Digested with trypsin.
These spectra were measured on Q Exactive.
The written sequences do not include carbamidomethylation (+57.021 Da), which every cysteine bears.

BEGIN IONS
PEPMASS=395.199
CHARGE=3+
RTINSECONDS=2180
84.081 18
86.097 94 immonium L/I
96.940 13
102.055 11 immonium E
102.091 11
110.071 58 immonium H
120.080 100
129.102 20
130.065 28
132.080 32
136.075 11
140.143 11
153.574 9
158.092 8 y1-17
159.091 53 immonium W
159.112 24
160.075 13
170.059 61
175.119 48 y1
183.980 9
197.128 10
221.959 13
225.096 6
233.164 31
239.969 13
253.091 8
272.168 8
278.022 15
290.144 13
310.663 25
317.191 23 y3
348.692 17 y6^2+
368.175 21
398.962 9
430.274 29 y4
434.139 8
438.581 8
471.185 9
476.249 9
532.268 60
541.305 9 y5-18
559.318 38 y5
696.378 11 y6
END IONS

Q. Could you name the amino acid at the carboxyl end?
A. It is arginine (R).

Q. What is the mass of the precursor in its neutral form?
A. 1182.575 Da [(m/z − 1.00728) × 3].

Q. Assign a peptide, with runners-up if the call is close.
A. WSVDHEIAAR (confidence 0.99)

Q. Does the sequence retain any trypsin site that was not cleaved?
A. It has none.